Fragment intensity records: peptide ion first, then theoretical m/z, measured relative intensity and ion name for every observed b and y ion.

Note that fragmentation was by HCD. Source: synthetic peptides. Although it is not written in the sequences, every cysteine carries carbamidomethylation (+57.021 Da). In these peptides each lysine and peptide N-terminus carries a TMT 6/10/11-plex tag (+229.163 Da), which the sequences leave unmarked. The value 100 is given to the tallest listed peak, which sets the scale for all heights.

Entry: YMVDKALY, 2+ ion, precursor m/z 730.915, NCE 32
393.234	39	b1+
524.274	24	b2+
548.317	28	b5++
583.836	70	b6++
623.342	15	b3+
640.378	100	b7++
723.460	61	y4+
738.369	68	b4+
838.487	15	y5+
937.556	14	y6+
1068.596	23	y7+
1095.627	2	b5+

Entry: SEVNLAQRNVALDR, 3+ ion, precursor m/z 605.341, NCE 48
175.119	100	y1+
290.146	8	y2+
317.202	14	b1+
403.230	7	y3+
422.242	2	y7++
446.245	63	b2+
474.267	14	y4+
545.313	38	b3+
564.322	11	b8++
573.336	7	y5+
578.333	3	y10++
621.344	15	b9++
659.356	72	b4+
670.878	3	b10++
684.889	2	y12++
687.378	9	y6+
706.396	2	b11++
772.440	15	b5+
820.452	1	b13++
843.477	9	y7+
971.536	2	y8+
1155.659	1	y10+

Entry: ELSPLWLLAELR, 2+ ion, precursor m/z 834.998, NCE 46
175.119	64	y1+
288.203	58	y2+
359.213	100	b1+
417.246	5	y3+
472.297	40	b2+
488.283	8	y4+
559.329	59	b3+
601.367	8	y5+
656.382	7	b4+
714.451	7	y6+
769.466	78	b5+
900.530	8	y7+
955.545	20	b6+
1013.614	3	y8+
1068.629	6	b7+
1110.667	11	y9+
1181.713	1	b8+
1197.699	6	y10+
1310.783	7	y11+
1494.877	1	b11+